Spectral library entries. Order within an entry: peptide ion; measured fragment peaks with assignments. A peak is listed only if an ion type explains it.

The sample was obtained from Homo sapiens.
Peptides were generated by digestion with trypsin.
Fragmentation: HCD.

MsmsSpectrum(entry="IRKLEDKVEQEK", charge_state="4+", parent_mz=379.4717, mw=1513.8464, m_z=np.array([129.104, 130.088, 147.114, 240.100, 242.194, 247.186, 253.168, 256.191, 258.112, 258.148, 270.195, 276.157, 285.206, 374.969, 375.220, 375.469, 386.203, 387.191, 398.292, 438.228, 442.272, 456.925, 467.934, 482.806, 483.304, 493.750, 515.250, 533.263, 547.327, 547.828, 620.362, 620.863, 632.328, 755.450]), h=np.array([100, 35, 39, 22, 35, 17, 26, 22, 6, 33, 20, 10, 9, 20, 39, 26, 8, 35, 41, 8, 27, 9, 10, 10, 19, 38, 23, 33, 7, 9, 7, 10, 30, 25]), ann=["y1-H2O", "y1-NH3", "y1", "internal EQ-H2O", "a2", "b4-H2O 2+", "b2-NH3", "b4 2+", "internal EQ", "y2-H2O", "b2", "y2", "internal RK", "precursor-H2O 4+", "precursor-NH3 4+", "precursor-NH3 4+ isotope", "y3-H2O", "y3-NH3", "b3", "y7 2+", "b7 2+", "b11 3+", "y11 3+", "b8-H2O 2+", "b8-NH3 2+", "y8-H2O 2+", "y4-H2O", "y4", "b9-H2O 2+", "b9-NH3 2+", "b10 2+", "b10 2+ isotope", "y5", "b6"])
Confidence: confident, 99%

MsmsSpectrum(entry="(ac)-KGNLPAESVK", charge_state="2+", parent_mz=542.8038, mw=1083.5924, m_z=np.array([129.102, 130.086, 141.102, 143.118, 147.113, 169.097, 183.149, 200.140, 211.145, 228.134, 246.182, 298.139, 303.176, 315.202, 333.213, 342.177, 385.171, 427.266, 444.247, 455.261, 462.252, 533.295, 612.336, 630.346, 743.423, 857.472, 897.469, 914.495, 915.494]), h=np.array([41, 16, 12, 12, 27, 13, 4, 16, 3, 43, 5, 22, 3, 5, 19, 85, 11, 10, 6, 19, 6, 5, 4, 100, 7, 16, 4, 16, 16]), ann=["y1-H2O", "y1-NH3", "internal PA-CO", "a1", "y1", "internal PA", "internal LP-CO", "a2", "internal LP", "b2", "y2", "internal PAE", "b6-H2O 2+", "y3-H2O", "y3", "b3", "internal PAES", "a4", "y4-H2O", "b4", "y4", "y5", "y6-H2O", "y6", "y7", "y8", "y9-NH3", "y9", "y9 isotope"])
Confidence: fairly confident, 85%
Also possible: K(ac)GNLPAESVK (doubtful, 10%)

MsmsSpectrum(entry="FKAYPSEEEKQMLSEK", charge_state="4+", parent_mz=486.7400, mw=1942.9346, m_z=np.array([120.081, 129.102, 130.087, 136.076, 147.113, 167.082, 183.113, 185.093, 189.087, 199.072, 200.139, 201.124, 207.113, 217.082, 235.108, 241.082, 258.145, 259.091, 276.171, 329.196, 346.123, 347.207, 363.188, 458.261, 476.272, 482.276, 510.272, 552.277, 616.789, 676.345, 717.361, 718.346, 735.370, 863.466]), h=np.array([50, 100, 23, 50, 35, 3, 3, 4, 3, 10, 3, 3, 25, 14, 3, 10, 20, 4, 10, 5, 3, 7, 53, 7, 30, 4, 29, 8, 3, 3, 12, 12, 15, 5]), ann=["imm F", "y1-H2O", "y1-NH3", "imm Y", "y1", "internal PS-H2O", "internal LS-H2O", "internal PS", "internal SE-CO", "internal SE-H2O", "internal KA", "internal LS", "internal AY-CO", "internal SE", "internal AY", "internal EE-H2O", "y2-H2O", "internal EE", "b2", "b3-H2O", "internal SEE", "b3", "y3", "y4-H2O", "y4", "a4", "b4", "y9-H2O 2+", "y10-H2O 2+", "b6-H2O", "y6-H2O", "y6-NH3", "y6", "y7"])
Confidence: confident, 99%

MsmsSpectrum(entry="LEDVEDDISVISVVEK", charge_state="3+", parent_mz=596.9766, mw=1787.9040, m_z=np.array([129.102, 147.113, 159.113, 183.112, 185.164, 187.108, 201.123, 213.159, 215.102, 215.139, 229.117, 231.060, 243.134, 245.076, 258.145, 276.156, 282.182, 286.176, 300.191, 337.706, 342.092, 344.146, 358.161, 360.104, 375.224, 399.258, 415.218, 429.236, 457.229, 459.175, 473.188, 474.293, 558.277, 561.325, 568.265, 586.272, 674.409, 701.298, 773.477, 798.315, 816.326, 842.492, 860.509, 929.411, 973.594, 998.428, 1016.438]), h=np.array([4, 9, 21, 2, 7, 23, 9, 2, 7, 18, 8, 3, 19, 4, 12, 16, 7, 5, 6, 5, 4, 11, 24, 12, 24, 4, 5, 13, 14, 9, 7, 14, 2, 72, 3, 13, 100, 7, 31, 7, 48, 2, 71, 5, 2, 14, 4]), ann=["y1-H2O", "y1", "internal SV-CO", "internal IS-H2O", "internal VI-CO", "internal SV", "internal IS", "internal VI", "internal DV", "a2", "internal VE", "internal DD", "b2", "internal ED", "y2-H2O", "y2", "internal ISV-H2O", "internal SVV", "internal ISV", "y6 2+", "internal EDD-H2O", "internal EDV", "b3", "internal EDD", "y3", "internal VISV", "internal DISV", "a4", "b4", "internal DVED", "internal EDVE", "y4", "a5", "y5", "b5-H2O", "b5", "y6", "b6", "y7", "b7-H2O", "b7", "y8-H2O", "y8", "b8", "y9", "b9-H2O", "b9"])
Confidence: confident, 99%